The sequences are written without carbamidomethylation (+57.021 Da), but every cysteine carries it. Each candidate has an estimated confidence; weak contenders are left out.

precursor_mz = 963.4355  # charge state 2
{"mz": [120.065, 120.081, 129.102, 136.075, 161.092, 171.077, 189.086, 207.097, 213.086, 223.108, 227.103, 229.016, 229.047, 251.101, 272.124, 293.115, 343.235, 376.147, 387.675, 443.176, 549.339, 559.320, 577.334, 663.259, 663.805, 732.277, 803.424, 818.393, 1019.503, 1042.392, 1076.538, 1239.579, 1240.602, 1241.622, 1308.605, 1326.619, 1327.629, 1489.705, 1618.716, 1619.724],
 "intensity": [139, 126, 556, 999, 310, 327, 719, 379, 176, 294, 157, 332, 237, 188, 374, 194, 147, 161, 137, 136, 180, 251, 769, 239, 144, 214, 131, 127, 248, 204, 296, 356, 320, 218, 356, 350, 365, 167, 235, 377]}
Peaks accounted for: 120.065 is y1, 207.097 is y2, 343.235 is b3, 577.334 is b5, 803.424 is b7, 1019.503 is b9, 1076.538 is b10, 1239.579 is b11, 1326.619 is b12, 663.805 is b12++, 1489.705 is b13, 1618.716 is b14, 189.086 is y2-H2O, 559.320 is b5-H2O, 1308.605 is b12-H2O, 549.339 is a5, 223.108 is internal YS-CO, 227.103 is internal PE, 251.101 is internal YS, 293.115 is internal YE, 443.176 is internal PESE, 663.259 is internal PESEGY, 120.081 is imm(F), 136.075 is imm(Y), 1327.629 is b12 isotope, 1619.724 is b14 isotope
Sequences that fit:
#1 KITSFPESEGYSYETST [99%]
Formula: C85H124N18O33 | Error: -0.7 ppm | Bonds covered: 11 of 16 | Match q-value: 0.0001 | Protein's organism: Homo sapiens

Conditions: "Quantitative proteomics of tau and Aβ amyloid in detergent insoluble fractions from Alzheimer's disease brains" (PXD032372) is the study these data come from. Sample origin: Homo sapiens. Sample conditions: material: frontal cortex; clinical group: Alzheimer's disease. For digestion, Lys-N was used. Spectra were acquired by HCD fragmentation; the instrument was Orbitrap Eclipse.